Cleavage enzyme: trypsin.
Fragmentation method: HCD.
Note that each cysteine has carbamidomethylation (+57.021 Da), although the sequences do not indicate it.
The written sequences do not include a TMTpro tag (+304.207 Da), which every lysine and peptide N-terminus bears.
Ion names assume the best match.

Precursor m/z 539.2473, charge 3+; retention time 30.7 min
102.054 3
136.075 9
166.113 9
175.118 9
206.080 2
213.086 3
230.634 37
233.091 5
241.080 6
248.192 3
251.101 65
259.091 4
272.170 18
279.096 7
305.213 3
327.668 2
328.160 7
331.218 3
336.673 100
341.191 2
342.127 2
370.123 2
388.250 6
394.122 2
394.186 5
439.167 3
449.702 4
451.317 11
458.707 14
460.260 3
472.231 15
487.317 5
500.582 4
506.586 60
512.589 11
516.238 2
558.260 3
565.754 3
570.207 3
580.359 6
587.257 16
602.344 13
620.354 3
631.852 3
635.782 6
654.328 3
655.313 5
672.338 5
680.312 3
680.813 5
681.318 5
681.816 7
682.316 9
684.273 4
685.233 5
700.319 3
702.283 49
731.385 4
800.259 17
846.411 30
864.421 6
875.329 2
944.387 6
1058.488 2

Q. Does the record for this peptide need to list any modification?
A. Yes. Present: phosphorylation on T1.

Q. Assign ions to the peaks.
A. y1 at 175.118; y2 at 331.218; y2 2+ at 166.113; y3 at 460.260; y3 2+ at 230.634; y5 at 672.338; y5 2+ at 336.673; y6 2+ at 394.186; y7 2+ at 458.707; y9 2+ at 565.754; b3 at 700.319; b5 at 944.387; y4-NH3 at 558.260; y5-H2O at 654.328; y5-NH3 at 655.313; y5-H2O 2+ at 327.668; y5-NH3 2+ at 328.160; y7-H2O 2+ at 449.702; b2-H3PO4 at 487.317; b3-H3PO4 at 602.344; b4-H3PO4 at 731.385; b5-H3PO4 at 846.411; b7-H3PO4 at 1058.488; prec-H3PO4 3+ at 506.586; int DP at 213.086; int EDP at 342.127; imm(E) at 102.054; tag ion at 305.213

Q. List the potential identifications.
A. T(+79.97)VDEDPDERR, probability 0.99

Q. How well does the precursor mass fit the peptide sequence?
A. Taking 539.2477 as the calculated m/z, the error equals -0.7 ppm.